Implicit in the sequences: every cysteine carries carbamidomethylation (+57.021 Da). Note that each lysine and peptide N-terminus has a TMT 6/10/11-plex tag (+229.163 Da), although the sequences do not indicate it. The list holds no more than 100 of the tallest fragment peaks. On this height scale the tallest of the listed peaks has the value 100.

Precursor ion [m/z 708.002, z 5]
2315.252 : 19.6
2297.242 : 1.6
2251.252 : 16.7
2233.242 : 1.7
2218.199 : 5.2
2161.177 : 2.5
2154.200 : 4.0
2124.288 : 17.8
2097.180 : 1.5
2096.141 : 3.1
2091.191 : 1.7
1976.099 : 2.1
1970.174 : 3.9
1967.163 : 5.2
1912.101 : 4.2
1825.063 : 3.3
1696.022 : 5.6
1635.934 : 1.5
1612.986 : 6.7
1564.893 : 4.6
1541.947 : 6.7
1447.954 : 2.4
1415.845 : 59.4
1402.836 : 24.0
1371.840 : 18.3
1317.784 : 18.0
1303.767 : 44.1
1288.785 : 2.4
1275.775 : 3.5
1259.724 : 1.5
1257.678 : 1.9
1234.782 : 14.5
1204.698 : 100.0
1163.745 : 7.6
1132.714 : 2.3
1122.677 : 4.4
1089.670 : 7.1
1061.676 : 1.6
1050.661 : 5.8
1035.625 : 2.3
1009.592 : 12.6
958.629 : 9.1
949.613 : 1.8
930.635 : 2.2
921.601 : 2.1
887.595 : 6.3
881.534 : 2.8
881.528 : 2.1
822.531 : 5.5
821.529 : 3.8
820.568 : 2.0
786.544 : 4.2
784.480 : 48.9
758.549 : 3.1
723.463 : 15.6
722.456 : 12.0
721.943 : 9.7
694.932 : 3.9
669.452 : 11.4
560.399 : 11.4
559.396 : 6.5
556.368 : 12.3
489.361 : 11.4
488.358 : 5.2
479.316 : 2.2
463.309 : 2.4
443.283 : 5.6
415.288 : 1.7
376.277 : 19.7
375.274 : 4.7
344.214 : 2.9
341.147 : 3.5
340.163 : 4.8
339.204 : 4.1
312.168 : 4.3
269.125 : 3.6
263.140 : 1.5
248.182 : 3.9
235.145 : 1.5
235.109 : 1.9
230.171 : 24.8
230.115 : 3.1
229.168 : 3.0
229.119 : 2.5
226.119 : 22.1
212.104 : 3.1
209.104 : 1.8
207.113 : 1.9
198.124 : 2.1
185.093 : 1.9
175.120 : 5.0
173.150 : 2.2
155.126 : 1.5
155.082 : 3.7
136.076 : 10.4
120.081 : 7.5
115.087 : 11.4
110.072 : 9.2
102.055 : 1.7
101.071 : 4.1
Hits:
1) NVLLDPQLVPGGGASEM[Oxidation]AVAHALTEKSK	0.99
Intensity explained: 42%; Cleavages seen: 23 of 27; Neutral mass: 3534.974 Da
Annotation:
m/z 101.071: immonium Q
m/z 102.055: immonium E
m/z 110.072: immonium H
m/z 155.082: internal PG
m/z 198.124: internal PQ-CO
m/z 209.104: internal AH
m/z 212.104: internal PGG
m/z 226.119: internal PQ
m/z 229.119: internal LD
m/z 230.171: cleaved tag
m/z 269.125: internal PGGG
m/z 339.204: internal PQL
m/z 340.163: internal PGGGA
m/z 341.147: internal DPQ
m/z 344.214: b1
m/z 376.277: y1
m/z 415.288: a2
m/z 443.283: b2
m/z 463.309: y2
m/z 556.368: b3
m/z 669.452: b4
m/z 721.943: y9++
m/z 784.480: b5
m/z 820.568: y3
m/z 881.528: b6
m/z 949.613: y4
m/z 1009.592: b7
m/z 1050.661: y5
m/z 1122.677: b8
m/z 1163.745: y6
m/z 1234.782: y7
m/z 1371.840: y8
m/z 1541.947: y10
m/z 1612.986: y11
m/z 1696.022: y12-CH4SO
m/z 1825.063: y13-CH4SO
m/z 1912.101: y14-CH4SO
m/z 1976.099: y14
m/z 2097.180: y17-CH4SO
m/z 2154.200: y18-CH4SO
m/z 2161.177: y17
m/z 2218.199: y18
m/z 2251.252: y19-CH4SO
m/z 2297.242: y19-H2O
m/z 2315.252: y19

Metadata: Sample species: Homo sapiens. The protein sample was treated with trypsin for digestion. Spectrometer: Q Exactive HF-X. Processing: isotope clusters collapsed and converted to charge 1; other peaks left as measured.